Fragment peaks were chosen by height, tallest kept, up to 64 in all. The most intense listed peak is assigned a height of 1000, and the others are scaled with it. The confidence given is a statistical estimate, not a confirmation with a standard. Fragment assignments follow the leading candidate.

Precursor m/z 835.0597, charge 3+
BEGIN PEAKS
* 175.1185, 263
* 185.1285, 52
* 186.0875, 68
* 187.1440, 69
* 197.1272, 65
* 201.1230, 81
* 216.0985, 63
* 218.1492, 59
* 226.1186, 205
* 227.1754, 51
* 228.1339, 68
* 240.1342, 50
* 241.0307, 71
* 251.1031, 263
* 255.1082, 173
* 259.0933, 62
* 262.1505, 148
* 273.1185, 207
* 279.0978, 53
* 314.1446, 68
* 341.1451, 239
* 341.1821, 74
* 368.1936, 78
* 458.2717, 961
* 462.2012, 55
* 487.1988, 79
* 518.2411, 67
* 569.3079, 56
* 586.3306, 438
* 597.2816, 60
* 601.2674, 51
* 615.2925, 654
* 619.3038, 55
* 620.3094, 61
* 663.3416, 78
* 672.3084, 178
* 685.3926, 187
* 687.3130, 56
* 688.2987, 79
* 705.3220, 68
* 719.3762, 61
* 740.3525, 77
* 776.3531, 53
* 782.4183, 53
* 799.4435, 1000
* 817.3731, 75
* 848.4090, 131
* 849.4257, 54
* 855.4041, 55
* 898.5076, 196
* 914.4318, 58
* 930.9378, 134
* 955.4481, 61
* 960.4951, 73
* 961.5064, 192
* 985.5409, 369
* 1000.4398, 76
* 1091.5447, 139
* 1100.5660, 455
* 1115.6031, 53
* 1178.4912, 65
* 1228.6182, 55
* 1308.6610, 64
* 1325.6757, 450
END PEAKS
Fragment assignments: y(1) (175.1185), b(2) (186.0875), int. PV (197.1272), int. SL (201.1230), int. PQ (226.1186), int. VQ (228.1339), b(3)-H2O (255.1082), y(2) (262.1505), b(3) (273.1185), int. AQN (314.1446), int. PQD (341.1451), b(4)-H2O (368.1936), y(4) (458.2717), y(5)-NH3 (569.3079), y(5) (586.3306), y(12)++ (663.3416), y(6) (685.3926), b(7)-H2O (687.3130), b(7)-NH3 (688.2987), b(7) (705.3220), b(8) (776.3531), y(7)-NH3 (782.4183), y(7) (799.4435), y(15)-H2O++ (855.4041), y(8) (898.5076), y(9) (985.5409), b(10)-H2O (1000.4398), y(10) (1100.5660), b(11) (1178.4912), y(11) (1228.6182), y(12)-NH3 (1308.6610), y(12) (1325.6757)
Ranked matches:
- ANSLDGFAQNC(cam)PQDSVNVQPVSR (prob. 0.99)
Modified residues: carbamidomethylation on C11
Theoretical neutral mass: 2502.1557 Da
Bonds covered: 15 of 22
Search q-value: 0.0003
Source protein: A-kinase anchor protein SPHKAP (Sphkap, Q6NSW3)
Taxon: Mus musculus
Neutral mass: 2502.157 Da
Stretches of unproven order: A1-N2, L4-F7, Q9-C11, P20-V21

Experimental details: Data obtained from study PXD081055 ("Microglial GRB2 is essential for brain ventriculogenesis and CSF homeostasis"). The sample under study is from Mus musculus. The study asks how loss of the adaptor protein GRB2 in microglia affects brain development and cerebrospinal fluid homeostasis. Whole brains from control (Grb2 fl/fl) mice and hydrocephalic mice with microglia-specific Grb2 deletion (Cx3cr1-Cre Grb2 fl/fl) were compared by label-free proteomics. The proteins underwent trypsin digestion. Acquisition details: instrument Q Exactive Plus, fragmentation HCD.